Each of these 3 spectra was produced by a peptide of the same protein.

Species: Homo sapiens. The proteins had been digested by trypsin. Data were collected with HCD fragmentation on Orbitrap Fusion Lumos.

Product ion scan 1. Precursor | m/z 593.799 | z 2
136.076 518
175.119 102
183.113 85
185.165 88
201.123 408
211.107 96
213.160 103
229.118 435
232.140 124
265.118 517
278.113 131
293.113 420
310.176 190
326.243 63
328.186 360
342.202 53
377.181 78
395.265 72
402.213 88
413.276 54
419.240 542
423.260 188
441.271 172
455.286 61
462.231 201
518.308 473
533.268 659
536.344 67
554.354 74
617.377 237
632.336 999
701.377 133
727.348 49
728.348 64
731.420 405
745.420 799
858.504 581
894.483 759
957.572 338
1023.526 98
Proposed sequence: YEYNVVPFR
Reliability: 99%
Alternative assignments: none in contention
Peak labels:
175.119	y1
419.240	y3
518.308	y4
617.377	y5
731.420	y6
894.483	y7
1023.526	y8
293.113	b2
402.213	y3-NH3
265.118	a2
377.181	internal-YNV
136.076	Imm-Y
Further peaks fit a co-eluting peptide: EVVLLVATEGR [z=2] - b2 229.118, y2 232.140, b3 328.186, b4 441.271, y4 462.231, y5 533.268, b5 554.354, y6 632.336, y7 745.420, y8 858.504, y9 957.572

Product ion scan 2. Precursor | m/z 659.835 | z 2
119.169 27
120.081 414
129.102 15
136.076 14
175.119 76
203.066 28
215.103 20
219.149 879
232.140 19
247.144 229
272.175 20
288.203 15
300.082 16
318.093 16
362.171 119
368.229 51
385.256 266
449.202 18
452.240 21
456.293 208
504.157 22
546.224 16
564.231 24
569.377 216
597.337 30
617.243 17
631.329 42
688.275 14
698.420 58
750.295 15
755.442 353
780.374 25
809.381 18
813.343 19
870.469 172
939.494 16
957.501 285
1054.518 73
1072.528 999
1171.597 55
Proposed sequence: FVDSDGELAPLR
Reliability: 99%
Alternative assignments: none in contention
Peak labels:
175.119	y1
288.203	y2
385.256	y3
456.293	y4
569.377	y5
698.420	y6
755.442	y7
870.469	y8
957.501	y9
1072.528	y10
1171.597	y11
247.144	b2
362.171	b3
449.202	b4
564.231	b5
750.295	b7
368.229	y3-NH3
939.494	y9-H2O
1054.518	y10-H2O
546.224	b5-H2O
219.149	a2
203.066	internal-DS
215.103	internal-VD
300.082	internal-DSD-H2O
318.093	internal-DSD
120.081	Imm-F

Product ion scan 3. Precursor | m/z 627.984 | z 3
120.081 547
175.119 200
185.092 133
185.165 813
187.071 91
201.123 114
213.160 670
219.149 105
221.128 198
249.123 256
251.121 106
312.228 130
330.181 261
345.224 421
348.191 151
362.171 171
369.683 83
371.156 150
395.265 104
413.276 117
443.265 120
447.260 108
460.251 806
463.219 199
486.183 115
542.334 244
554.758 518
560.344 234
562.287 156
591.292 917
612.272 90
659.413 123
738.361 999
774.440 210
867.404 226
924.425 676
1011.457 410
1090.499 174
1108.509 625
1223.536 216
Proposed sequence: LVVTFVDPSGEFMDAVR
Reliability: 99%
Alternative assignments: none in contention
Peak labels:
175.119	y1
345.224	y3
460.251	y4
591.292	y5
738.361	y6
369.683	y6²⁺
867.404	y7
924.425	y8
1011.457	y9
1108.509	y10
554.758	y10²⁺
1223.536	y11
612.272	y11²⁺
213.160	b2
312.228	b3
413.276	b4
560.344	b5
659.413	b6
774.440	b7
1090.499	y10-H2O
395.265	b4-H2O
542.334	b5-H2O
185.165	a2
185.092	internal-PS
187.071	internal-GE
201.123	internal-VT
221.128	internal-TF-CO
249.123	internal-TF
330.181	internal-VTF-H2O
348.191	internal-VTF
362.171	internal-FVD
371.156	internal-PSGE
447.260	internal-VVTF
463.219	internal-TFVD
120.081	Imm-F

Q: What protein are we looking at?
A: Cartilage intermediate layer protein 2 (CILP2, Q8IUL8).

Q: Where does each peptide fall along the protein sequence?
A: LVVTFVDPSGEFMDAVR (520-536), FVDSDGELAPLR (627-638), YEYNVVPFR (907-915).

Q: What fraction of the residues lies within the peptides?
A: Together they cover 38 out of 1156 residues (3%).